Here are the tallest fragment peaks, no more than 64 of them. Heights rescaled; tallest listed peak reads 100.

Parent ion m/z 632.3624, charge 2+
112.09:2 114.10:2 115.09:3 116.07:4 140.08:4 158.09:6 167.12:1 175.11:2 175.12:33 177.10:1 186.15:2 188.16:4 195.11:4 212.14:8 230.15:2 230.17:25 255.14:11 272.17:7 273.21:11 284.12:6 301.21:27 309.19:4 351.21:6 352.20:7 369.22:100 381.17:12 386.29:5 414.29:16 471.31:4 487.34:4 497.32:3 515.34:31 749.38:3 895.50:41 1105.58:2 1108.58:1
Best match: [TMT6plex]-ALTPPADPPR [almost certain]
PTMs: a TMT 6/10/11-plex tag on the N-terminus; Formula: C54[13C]4H95N14[15N]O16; Calculated monoisotopic mass: 1262.7186 Da; Precursor mass error: -6.6 ppm; Bond coverage: 6 of 9; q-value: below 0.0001; Neutral mass: 1262.710 Da; Residues the ladder does not order: P4-D7
Annotation:
mz,ion
112.09,R-NH3 immonium
158.09,y1-NH3+
167.12,int(PP-CO)
175.12,y1+
195.11,int(PP)
230.17,cleaved tag
255.14,y2-NH3+
272.17,y2+
273.21,a1+
284.12,int(PAD)
301.21,b1+
351.21,y3-H2O+
352.20,y3-NH3+
369.22,y3+
381.17,int(PPAD)
386.29,a2+
414.29,b2+
487.34,a3+
497.32,b3-H2O+
515.34,b3+
749.38,y7+
895.50,b7+

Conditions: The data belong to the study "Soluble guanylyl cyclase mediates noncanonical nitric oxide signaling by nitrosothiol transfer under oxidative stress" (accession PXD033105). The study covers Mus musculus and Rattus norvegicus. Proteins digested with trypsin, TMT 10-plex labelled, pooled, high-pH RP fractionated; biotinylated (formerly S-nitrosated) peptides enriched by avidin affinity; nano-LC C18 on Orbitrap, data-dependent CID MS/MS. Protease used: trypsin. Data were collected on Q Exactive HF.